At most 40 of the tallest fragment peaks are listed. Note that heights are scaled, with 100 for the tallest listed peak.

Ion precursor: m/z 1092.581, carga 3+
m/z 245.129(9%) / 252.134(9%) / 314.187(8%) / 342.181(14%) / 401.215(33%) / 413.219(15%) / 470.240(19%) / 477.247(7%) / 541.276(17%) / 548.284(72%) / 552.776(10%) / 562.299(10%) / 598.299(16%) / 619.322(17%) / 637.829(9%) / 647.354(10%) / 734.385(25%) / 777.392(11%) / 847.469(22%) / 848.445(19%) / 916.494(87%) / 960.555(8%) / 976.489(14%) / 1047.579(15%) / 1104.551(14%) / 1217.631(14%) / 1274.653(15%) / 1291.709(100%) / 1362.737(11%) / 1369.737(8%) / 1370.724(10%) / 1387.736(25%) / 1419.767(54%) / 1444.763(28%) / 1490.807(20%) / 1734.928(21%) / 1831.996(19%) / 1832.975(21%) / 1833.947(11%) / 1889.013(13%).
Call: GPPGPAAASAAQQLGLGPPFAGAPFSILSVFPER (0.98)
Modified residues: none | Calculated monoisotopic mass: 3274.7139 Da | Protein match: E3 ubiquitin-protein ligase TRIM71 (Trim71, Q1PSW8) | Neutral mass: 3274.721 Da | Residues the ladder does not order: G1-P3, G4-A6, S9-A10, A11-Q12, P19-F20, P24-F25, V30-F31, P32-R34
What each peak is:
m/z 245.129(9%) int PF / 252.134(9%) b3 / 314.187(8%) ? / 342.181(14%) int PPF / 401.215(33%) y3 / 413.219(15%) int PPFA / 470.240(19%) int PPFAG / 477.247(7%) b6 / 541.276(17%) int PPFAGA / 548.284(72%) b7 / 552.776(10%) ? / 562.299(10%) ? / 598.299(16%) ? / 619.322(17%) b8 / 637.829(9%) ? / 647.354(10%) y5 / 734.385(25%) y6 / 777.392(11%) b10 / 847.469(22%) y7 / 848.445(19%) ? / 916.494(87%) y17(2+) / 960.555(8%) y8 / 976.489(14%) b12 / 1047.579(15%) y9 / 1104.551(14%) b13 / 1217.631(14%) b14 / 1274.653(15%) b15 / 1291.709(100%) y11 / 1362.737(11%) y12 / 1369.737(8%) b16-H2O / 1370.724(10%) ? / 1387.736(25%) b16 / 1419.767(54%) y13 / 1444.763(28%) b17 / 1490.807(20%) y14 / 1734.928(21%) y16 / 1831.996(19%) ? / 1832.975(21%) ? / 1833.947(11%) ? / 1889.013(13%) y18.

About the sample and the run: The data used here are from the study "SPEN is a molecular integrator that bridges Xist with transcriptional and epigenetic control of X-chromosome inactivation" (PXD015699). Taxon: Mus musculus. Conditions of this sample: material: nuclear extract; extract: GFP-trap immunoprecipitate. The protein sample was treated with trypsin for digestion. The instrument was Q Exactive HF-X, and the fragmentation method was HCD.